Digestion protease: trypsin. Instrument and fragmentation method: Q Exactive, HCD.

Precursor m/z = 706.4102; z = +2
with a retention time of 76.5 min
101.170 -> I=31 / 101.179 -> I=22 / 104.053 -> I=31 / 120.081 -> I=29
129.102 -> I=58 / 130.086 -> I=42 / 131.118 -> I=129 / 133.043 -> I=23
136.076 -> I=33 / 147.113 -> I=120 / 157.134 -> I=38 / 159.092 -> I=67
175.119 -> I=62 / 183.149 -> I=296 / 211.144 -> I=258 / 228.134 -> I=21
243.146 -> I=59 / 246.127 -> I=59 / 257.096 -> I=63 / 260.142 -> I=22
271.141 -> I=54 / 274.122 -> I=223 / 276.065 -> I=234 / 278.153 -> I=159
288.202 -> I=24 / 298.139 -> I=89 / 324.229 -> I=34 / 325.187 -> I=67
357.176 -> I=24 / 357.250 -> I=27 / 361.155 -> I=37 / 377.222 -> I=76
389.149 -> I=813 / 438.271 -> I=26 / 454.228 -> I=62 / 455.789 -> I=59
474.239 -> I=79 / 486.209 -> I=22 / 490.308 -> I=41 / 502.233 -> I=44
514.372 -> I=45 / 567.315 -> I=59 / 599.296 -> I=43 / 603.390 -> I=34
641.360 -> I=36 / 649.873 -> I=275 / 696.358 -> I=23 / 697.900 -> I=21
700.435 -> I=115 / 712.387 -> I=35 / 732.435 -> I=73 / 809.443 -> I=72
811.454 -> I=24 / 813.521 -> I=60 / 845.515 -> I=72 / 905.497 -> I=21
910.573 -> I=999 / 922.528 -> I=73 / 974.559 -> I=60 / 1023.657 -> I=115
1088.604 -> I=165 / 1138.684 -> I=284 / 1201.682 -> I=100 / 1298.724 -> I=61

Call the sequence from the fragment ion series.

The precursor ion (m/z 706.4102, charge 2+) has a neutral mass of 1410.806 Da.

y series, C-terminal residue first, counted from water plus a proton (19.018):
y1 147.113: +128.095 = K
y2 278.153: +131.040 = M
y3 377.222: +99.069 = V
y4 490.308: +113.086 = L/I
y5 603.390: +113.082 = L/I
y6 732.435: +129.045 = E
y7 845.515: +113.080 = L/I
y8 974.559: +129.044 = E
y9 1088.604: +114.045 = N
y10 1201.682: +113.078 = L/I
The whole peptide (MH+) lies 210.13 above the last y ion, matching a gap (could be L/I + P, in either order)

b series, reading in from the N-terminus, initial value a proton (1.007):
b2 211.144: +210.137 = a gap (could be L/I + P, in either order)
b3 324.229: +113.085 = L/I
b4 438.271: +114.042 = N
b5 567.315: +129.044 = E
b7 809.443: +242.128 = a gap (could be E + L/I, or K + N, in either order)
b8 922.528: +113.085 = L/I

Sequence with mass gaps: <210.137>LNELELLVMK. Read L as L or I.

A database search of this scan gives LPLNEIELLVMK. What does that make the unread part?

- LP: calculated 210.137, observed 210.137
Its calculated mass is 1410.816 Da, and the precursor gives 1410.806.

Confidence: 90%
Matched peaks: y1 147.113; y2 278.153; y3 377.222; y4 490.308; y5 603.390; y6 732.435; y7 845.515; y8 974.559; y9 1088.604; y10 1201.682; y11(2+) 649.873; b2 211.144; b3 324.229; b4 438.271; b5 567.315; b7 809.443; b8 922.528; y1-18 129.102; y1-17 130.086; y2-18 260.142; y11-17(2+) 641.360; b8-17 905.497; a2 183.149; precursor-17(2+) 697.900; internal PLN 325.187; internal LNE 357.176; internal PLNE 454.228; internal PLNEIE 696.358; imm(M) 104.053